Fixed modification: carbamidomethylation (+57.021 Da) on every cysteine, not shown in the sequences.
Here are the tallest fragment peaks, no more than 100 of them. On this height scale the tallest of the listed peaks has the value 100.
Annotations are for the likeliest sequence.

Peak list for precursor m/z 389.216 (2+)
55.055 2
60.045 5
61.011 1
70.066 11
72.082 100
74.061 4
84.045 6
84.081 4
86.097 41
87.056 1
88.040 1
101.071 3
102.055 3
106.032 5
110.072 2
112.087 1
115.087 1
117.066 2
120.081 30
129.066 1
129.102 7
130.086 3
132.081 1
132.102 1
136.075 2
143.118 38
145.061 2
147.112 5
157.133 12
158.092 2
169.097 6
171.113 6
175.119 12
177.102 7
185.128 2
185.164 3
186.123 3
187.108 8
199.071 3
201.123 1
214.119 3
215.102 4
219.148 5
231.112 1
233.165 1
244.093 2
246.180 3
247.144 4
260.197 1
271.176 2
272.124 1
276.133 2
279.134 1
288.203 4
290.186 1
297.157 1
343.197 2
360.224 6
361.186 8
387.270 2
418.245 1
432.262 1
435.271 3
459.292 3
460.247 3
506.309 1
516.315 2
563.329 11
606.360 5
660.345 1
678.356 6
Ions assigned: 72.082: imm(V) | 86.097: imm(L/I) | 88.040: imm(D) | 101.071: int. GA-CO | 112.087: imm(R-NH3) | 120.081: imm(F) | 129.066: int. GA | 158.092: y1-NH3 | 175.119: y1 | 187.108: a2 | 215.102: b2 | 244.093: int. DGA | 271.176: y2-NH3 | 272.124: b3 | 276.133: int. GAF | 288.203: y2 | 418.245: y3-NH3 | 435.271: y3 | 506.309: y4 | 563.329: y5 | 660.345: y6-H2O | 678.356: y6
Interpretation: VDGAFLR [confident, 99%]
Mods: none
Calculated monoisotopic mass: 776.4181 Da
Explained intensity: 54%
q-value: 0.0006
Source protein: Cell adhesion molecule 3 isoform X1 (cadm3, A0AC58H5F7)
Taxon: Danio rerio
Precursor neutral mass: 776.417 Da

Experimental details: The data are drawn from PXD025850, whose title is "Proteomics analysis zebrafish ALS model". The sample comes from Danio rerio. Experimental condition: material: whole larvae; time: 6 days post fertilization. The peptides come from proteins digested with trypsin. Data were collected on Q Exactive.